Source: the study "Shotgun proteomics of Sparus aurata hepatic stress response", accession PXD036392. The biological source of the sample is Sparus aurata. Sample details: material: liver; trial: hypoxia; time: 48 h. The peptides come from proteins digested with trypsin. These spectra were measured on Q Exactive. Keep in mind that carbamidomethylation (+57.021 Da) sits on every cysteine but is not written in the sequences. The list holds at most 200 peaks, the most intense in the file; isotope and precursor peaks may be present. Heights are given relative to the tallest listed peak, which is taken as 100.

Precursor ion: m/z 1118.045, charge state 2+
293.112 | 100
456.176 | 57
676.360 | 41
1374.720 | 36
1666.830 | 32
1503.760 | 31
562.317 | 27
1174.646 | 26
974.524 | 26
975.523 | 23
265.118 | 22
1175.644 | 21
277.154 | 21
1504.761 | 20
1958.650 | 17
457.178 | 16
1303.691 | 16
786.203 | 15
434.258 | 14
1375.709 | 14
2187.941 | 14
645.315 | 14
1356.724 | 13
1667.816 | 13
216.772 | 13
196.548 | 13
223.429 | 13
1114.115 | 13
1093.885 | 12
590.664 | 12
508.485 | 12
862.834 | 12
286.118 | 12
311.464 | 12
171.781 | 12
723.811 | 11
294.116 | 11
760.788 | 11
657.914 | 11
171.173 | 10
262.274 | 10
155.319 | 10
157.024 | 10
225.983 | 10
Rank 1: YEYLYEAESLNAINGASSLK
Reliability: 99%
Elemental formula: C100H151N23O35 | Calculated monoisotopic mass: 2234.0743 Da | Matched intensity: 63% | Bond coverage: 11 of 19 | From protein: Vitellogenin domain-containing protein (apobb.1, A0A671W882) | Residues: 30-49 | Organism: Sparus aurata | Precursor neutral mass: 2234.075 Da
Peaks accounted for:
  293.112 b2
  456.176 b3
  676.360 y7
  1374.720 y14
  1666.830 y16
  1503.760 y15
  562.317 y6
  1174.646 y12
  974.524 y10
  975.523 y10 isotope
  265.118 a2
  1175.644 y12 isotope
  277.154 internal YL
  1504.761 y15 isotope
  457.178 b3 isotope
  1303.691 y13
  434.258 y4
  294.116 b2 isotope